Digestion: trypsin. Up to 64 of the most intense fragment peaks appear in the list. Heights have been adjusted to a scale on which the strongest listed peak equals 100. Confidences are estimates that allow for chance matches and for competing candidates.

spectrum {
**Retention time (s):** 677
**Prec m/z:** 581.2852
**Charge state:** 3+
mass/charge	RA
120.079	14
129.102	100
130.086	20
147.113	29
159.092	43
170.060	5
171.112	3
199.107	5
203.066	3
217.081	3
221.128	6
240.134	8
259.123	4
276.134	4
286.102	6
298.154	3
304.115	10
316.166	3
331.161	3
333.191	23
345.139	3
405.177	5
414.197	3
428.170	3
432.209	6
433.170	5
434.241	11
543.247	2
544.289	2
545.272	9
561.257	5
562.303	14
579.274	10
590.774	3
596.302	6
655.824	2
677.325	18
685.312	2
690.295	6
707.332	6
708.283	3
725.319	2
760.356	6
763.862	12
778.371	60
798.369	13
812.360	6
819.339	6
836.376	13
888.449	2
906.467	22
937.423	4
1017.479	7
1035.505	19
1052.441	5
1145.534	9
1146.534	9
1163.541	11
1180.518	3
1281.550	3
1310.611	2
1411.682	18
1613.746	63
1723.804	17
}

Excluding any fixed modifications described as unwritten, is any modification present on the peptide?
Negative.

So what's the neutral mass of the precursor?
Multiplying (m/z − 1.00728) by 3 gives a neutral mass of 1740.834 Da.

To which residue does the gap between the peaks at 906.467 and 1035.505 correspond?
The gap comes to 129.038. The residue that fits is glutamate (E), residue mass 129.043.

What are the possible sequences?
KSDTFQEKTDQTWK 0.99

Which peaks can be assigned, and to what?
120.079 -> immonium F | 129.102 -> y1-H2O | 130.086 -> y1-NH3 | 147.113 -> y1 | 159.092 -> immonium W | 199.107 -> b2-NH3 | 203.066 -> int SD | 217.081 -> int DT | 276.134 -> int FQ | 286.102 -> int SDT-H2O | 304.115 -> int SDT | 316.166 -> y2-NH3 | 331.161 -> b3 | 333.191 -> y2 | 345.139 -> int TDQ | 405.177 -> int FQE | 414.197 -> b4-H2O | 432.209 -> b4 | 434.241 -> y3 | 544.289 -> y4-H2O | 545.272 -> y4-NH3 | 562.303 -> y4 | 579.274 -> b5 | 590.774 -> b10++ | 655.824 -> y10++ | 677.325 -> y5 | 707.332 -> b6 | 760.356 -> y6-H2O | 763.862 -> y12++ | 778.371 -> y6 | 798.369 -> b13++ | 819.339 -> b7-NH3 | 836.376 -> b7 | 888.449 -> y7-H2O | 906.467 -> y7 | 1035.505 -> y8 | 1146.534 -> y9-NH3 | 1411.682 -> y11 | 1613.746 -> y13

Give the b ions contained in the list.
b3, b4, b5, b6, b7, b10 and b13.

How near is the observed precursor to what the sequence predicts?
Against the calculated m/z of 581.2846, the error is +1.1 ppm.

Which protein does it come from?
Peptidase A1 domain-containing protein (SMACR_07843, A0A8S8ZLD4), residues 162 to 175.

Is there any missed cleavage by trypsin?
2, on the C-terminal side of K1 and K8.